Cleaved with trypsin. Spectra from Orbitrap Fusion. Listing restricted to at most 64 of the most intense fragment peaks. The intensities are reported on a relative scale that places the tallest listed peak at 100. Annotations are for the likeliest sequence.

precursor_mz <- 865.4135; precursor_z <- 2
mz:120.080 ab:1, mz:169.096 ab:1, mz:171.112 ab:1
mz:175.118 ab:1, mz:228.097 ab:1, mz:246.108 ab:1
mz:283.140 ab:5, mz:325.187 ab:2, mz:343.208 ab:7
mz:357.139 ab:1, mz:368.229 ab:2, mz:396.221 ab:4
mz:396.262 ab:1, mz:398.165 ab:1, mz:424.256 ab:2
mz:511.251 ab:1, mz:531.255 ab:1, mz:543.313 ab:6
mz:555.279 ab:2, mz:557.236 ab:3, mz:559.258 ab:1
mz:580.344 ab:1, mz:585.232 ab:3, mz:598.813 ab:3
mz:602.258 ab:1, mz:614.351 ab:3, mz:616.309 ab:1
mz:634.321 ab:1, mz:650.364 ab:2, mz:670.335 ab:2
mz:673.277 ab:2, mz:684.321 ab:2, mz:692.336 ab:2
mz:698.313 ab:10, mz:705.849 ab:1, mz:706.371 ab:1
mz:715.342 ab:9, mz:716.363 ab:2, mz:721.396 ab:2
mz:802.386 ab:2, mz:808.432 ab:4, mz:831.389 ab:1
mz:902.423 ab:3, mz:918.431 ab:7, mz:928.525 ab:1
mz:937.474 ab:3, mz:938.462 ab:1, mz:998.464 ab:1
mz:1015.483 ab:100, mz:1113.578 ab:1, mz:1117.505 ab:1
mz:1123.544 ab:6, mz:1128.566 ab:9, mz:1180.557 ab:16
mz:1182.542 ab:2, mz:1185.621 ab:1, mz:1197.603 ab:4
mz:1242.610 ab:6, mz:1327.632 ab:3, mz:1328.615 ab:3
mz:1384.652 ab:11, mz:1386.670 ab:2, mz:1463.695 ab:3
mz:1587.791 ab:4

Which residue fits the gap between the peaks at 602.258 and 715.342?
The residue mass of leucine or isoleucine (L/I) is 113.084, which matches the gap of 113.084.

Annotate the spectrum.
120.080: imm(F)
169.096: int. PA
175.118: y1
283.140: int. PAN
325.187: int. NLP
343.208: y3
396.221: int. PANL
398.165: int. DPAN
585.232: b6-17
602.258: b6
673.277: int. PPEFSD
692.336: y6
698.313: b7-17
705.849: y13^2
715.342: b7
918.431: y8
998.464: y9-17
1015.483: y9
1128.566: y10
1242.610: y11

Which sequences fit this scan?
GFDPANLPPEFSDPAR
Reliability: 99%

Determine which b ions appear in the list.
b6 and b7.

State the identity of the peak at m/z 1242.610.
m/z 1242.610 = y11; the last 11 residues (NLPPEFSDPAR), charge 1+.

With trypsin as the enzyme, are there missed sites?
No missed sites.

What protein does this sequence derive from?
Hydrolase (FOC40_04340, A0A857A5Y2), residues 34 to 49 (shared; other genes: 1).